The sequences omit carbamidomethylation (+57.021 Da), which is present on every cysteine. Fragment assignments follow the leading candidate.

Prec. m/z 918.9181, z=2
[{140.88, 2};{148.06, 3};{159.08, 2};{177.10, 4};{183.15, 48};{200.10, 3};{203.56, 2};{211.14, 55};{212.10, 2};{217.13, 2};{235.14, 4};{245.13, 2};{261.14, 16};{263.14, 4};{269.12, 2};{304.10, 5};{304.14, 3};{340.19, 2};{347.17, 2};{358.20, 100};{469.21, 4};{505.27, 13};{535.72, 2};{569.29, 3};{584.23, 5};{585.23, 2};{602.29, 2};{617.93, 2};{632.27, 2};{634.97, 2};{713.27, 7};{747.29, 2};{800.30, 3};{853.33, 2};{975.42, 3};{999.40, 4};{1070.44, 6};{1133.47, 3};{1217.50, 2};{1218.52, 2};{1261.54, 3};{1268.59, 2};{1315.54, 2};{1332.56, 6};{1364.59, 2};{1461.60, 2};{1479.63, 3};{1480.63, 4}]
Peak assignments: 148.06 is y1 +E, 261.14 is y2 +L, 358.20 is y3 +P, 505.27 is y4 +F, 263.14 is b2 +VY, 602.29 is b6, 975.42 is b9 +EDE, 1133.47 is b11 +SA, 1261.54 is b12 +Q, 1332.56 is b13 +A, 1479.63 is b14 +F, 1218.52 is y11-17, 245.13 is b2-18, 1315.54 is b13-17, 235.14 is a2, 159.08 is int. SA, 183.15 is int. PL-28, 200.10 is int. AQ, 211.14 is int. PL, 212.10 is int. PN, 269.12 is int. PNG, 469.21 is int. PNGAE, 584.23 is int. PNGAED, 1480.63 is b14+i
Candidates, best first:
#1 VYPNGAEDESAQAFPLE, 99%
Error: +0.1 ppm
Bonds covered: 9 of 16
Protein match: Pro-opiomelanocortin (POMC, P01190)
Observed mass: 1835.822 Da
Peptide ends: one end was not made by the enzyme
Residues the ladder does not order: V1-Y2, P3-A6, E7-E9, S10-A11

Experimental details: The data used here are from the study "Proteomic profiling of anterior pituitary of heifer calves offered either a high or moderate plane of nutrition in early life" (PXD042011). The sample comes from Bos taurus. Sample details: material: anterior pituitary; treatment: high plane of nutrition; time: 21 weeks of age. The enzyme used for digestion was trypsin. The peptide ions were fragmented by HCD; the mass spectrometer was Q Exactive HF.